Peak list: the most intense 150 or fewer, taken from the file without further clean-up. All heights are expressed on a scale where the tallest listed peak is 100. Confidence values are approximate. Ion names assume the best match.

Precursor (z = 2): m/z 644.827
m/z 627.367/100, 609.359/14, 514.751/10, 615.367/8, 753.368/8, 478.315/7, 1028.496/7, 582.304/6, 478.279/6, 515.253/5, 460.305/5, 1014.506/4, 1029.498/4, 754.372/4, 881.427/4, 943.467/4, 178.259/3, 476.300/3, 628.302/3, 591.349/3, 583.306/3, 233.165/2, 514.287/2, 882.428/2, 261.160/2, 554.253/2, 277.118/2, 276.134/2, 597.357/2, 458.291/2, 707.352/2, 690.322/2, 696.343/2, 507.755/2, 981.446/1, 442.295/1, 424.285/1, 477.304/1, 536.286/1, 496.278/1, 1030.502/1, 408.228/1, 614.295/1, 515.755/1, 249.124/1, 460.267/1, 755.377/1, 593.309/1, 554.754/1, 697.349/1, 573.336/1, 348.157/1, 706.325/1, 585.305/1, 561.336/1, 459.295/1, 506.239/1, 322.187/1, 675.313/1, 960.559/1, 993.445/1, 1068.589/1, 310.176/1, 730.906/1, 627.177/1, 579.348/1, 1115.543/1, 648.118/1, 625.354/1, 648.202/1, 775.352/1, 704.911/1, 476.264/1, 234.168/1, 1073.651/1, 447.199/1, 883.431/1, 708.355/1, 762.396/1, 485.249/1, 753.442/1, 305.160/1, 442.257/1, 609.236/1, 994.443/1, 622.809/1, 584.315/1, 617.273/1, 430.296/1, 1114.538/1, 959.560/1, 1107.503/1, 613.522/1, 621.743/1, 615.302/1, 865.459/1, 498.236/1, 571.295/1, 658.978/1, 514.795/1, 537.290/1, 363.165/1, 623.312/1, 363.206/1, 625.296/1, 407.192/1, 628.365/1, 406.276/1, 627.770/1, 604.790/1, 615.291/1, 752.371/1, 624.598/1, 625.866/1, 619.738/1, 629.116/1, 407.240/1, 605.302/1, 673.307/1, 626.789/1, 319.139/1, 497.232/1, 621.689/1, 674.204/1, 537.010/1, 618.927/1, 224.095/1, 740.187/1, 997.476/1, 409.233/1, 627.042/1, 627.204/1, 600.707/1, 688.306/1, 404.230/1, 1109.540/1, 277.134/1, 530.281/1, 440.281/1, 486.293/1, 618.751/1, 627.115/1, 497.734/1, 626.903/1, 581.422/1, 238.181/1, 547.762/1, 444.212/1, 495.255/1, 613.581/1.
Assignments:
322.187 y2
485.249 y3
582.304 y4
696.343 y5
753.368 y6
881.427 y7
1028.496 y8
514.751 y8(2+)
571.295 y9(2+)
261.160 b2
408.228 b3
536.286 b4
593.309 b5
707.352 b6
1114.538 b9
305.160 y2-NH3
506.239 y8-NH3(2+)
690.322 b6-NH3
233.165 a2
447.199 int FQGN
234.168 a2 isotope
409.233 b3 isotope
515.253 y8(2+) isotope
515.755 y8(2+) 2nd isotope
537.290 b4 isotope
583.306 y4 isotope
584.315 y4 2nd isotope
697.349 y5 isotope
708.355 b6 isotope
754.372 y6 isotope
755.377 y6 2nd isotope
882.428 y7 isotope
883.431 y7 2nd isotope
1029.498 y8 isotope
1030.502 y8 2nd isotope
Likeliest peptide: FIFQGNPYFR
Confidence: 0.99
Lower-ranked matches: none found
Modified residues: none
Matched intensity: 26%
Bonds covered: 9 of 9
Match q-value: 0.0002
Taxon: Homo sapiens
Neutral mass: 1287.639 Da
Stretches of unproven order: none

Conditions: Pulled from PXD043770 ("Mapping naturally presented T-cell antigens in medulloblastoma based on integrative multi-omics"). The sample originates from Homo sapiens. The sample: material: brain tumor tissue; clinical group: medulloblastoma; extract: HLA class I immunoprecipitation (W6/32). The samples were not digested with a protease. Spectra from Orbitrap Fusion Lumos, fragmentation method CID.